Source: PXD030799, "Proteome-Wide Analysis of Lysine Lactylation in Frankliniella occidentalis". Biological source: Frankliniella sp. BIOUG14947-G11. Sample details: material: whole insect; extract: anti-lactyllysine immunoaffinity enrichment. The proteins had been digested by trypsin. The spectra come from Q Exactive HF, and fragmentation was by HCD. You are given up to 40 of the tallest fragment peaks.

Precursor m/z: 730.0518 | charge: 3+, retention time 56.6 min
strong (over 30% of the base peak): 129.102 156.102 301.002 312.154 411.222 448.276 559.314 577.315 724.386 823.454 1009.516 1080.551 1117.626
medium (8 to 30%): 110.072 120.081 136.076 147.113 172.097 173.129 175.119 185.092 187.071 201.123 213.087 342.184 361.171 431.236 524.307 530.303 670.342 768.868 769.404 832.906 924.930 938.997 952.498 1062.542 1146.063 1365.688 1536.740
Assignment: DPVVLKPDDTVGEVFETK[+72.0211]K (90%)
Modifications: lactylation on K18 | Molecular formula: C98H158N22O34 | Precursor error: +1.1 ppm | Bonds covered: 13 of 18 | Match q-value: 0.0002 | Protein match: Inosine-5'-monophosphate dehydrogenase (LOC113214682, A0A6J1TGG2) | Measured neutral mass: 2187.134 Da | Residues whose order the peaks leave open: D1-P2, P7-T10, T17-K18
Annotation: 120.08 imm. F, 129.10 y1-H2O, 147.11 y1, 173.13 internal TV-CO, 185.09 a2, 187.07 internal GE, 201.12 internal TV, 213.09 b2, 312.15 b3, 411.22 b4, 448.28 y3, 524.31 b5, 577.32 y4, 724.39 y5, 768.87 y13++, 823.45 y6, 939.00 y16++, 952.50 y7, 1009.52 y8, 1062.54 b10-H2O, 1080.55 b10, 1365.69 b13, 1536.74 y13